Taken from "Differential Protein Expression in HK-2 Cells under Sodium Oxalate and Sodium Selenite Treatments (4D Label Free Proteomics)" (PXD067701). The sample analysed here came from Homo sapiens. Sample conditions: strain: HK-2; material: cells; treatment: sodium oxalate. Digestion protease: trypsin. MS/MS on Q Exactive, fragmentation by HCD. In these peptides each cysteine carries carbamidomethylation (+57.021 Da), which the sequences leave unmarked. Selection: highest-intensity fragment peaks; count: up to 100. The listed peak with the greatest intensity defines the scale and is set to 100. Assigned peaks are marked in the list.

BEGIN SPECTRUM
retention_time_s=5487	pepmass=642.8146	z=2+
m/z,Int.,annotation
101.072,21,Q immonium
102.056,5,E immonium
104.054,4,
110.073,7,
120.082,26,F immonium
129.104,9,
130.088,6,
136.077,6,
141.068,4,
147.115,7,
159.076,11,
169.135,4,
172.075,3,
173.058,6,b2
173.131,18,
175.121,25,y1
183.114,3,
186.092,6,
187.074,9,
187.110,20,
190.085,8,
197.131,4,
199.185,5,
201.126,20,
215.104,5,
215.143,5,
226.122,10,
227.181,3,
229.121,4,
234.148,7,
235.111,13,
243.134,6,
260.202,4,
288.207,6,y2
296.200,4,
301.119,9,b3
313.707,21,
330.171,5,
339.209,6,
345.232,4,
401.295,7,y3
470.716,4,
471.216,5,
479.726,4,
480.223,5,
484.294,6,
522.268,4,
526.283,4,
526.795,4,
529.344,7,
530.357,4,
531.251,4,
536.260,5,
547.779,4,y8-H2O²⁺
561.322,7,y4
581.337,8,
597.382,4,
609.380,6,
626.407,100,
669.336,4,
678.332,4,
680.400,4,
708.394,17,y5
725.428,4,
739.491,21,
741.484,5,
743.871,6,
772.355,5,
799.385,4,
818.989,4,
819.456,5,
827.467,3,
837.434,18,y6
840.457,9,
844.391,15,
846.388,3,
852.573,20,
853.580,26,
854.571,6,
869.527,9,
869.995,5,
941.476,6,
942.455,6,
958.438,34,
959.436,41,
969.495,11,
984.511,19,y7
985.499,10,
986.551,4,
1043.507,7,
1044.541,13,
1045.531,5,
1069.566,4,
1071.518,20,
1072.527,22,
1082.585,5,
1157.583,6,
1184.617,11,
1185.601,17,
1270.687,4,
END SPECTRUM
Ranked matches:
- DGQFEFCLLR, probability 90%
Calculated monoisotopic mass: 1283.5969 Da; Matched intensity: 17%; Protein: Gasdermin-E (GSDME, O60443); Position in protein: 229-238; Organism: Homo sapiens; Neutral mass: 1283.615 Da; Specificity: one end was not made by the enzyme